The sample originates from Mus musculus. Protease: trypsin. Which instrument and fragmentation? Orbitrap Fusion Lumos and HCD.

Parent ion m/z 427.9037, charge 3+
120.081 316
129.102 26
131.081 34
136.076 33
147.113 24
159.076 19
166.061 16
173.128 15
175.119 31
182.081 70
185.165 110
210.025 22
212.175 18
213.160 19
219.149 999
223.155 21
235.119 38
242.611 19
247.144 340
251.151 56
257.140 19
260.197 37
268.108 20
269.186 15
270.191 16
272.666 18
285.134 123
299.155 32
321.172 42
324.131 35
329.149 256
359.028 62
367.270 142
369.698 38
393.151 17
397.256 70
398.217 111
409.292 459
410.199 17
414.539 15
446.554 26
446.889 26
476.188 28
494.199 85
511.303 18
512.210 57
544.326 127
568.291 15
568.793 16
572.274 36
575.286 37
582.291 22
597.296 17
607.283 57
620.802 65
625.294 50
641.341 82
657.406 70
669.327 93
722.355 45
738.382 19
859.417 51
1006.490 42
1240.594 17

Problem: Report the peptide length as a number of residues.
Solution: It contains 11 residues.

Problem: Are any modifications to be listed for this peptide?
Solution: No.

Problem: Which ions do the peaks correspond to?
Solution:
- y1, 147.113
- y2, 260.197
- y3, 397.256
- y4, 544.326
- y4^2, 272.666
- y5, 657.406
- b3, 324.131
- b5, 512.210
- b6, 625.294
- b7, 738.382
- y1-H2O, 129.102
- b4-H2O, 393.151
- b5-H2O, 494.199
- b6-H2O, 607.283
- a2, 159.076
- a6, 597.296
- LFH internal, 398.217
- LLFH internal, 511.303
- imm(F), 120.081

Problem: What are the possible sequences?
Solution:
* ADHSTLLFHLK, 0.99
Looks chimeric with: VLSAPPHFHFGQTNR/4 at m/z 427.72, with y1 175.119, b2 213.160, y5 575.286, y6 722.355, y7 859.417, y8 1006.490, y10 1240.594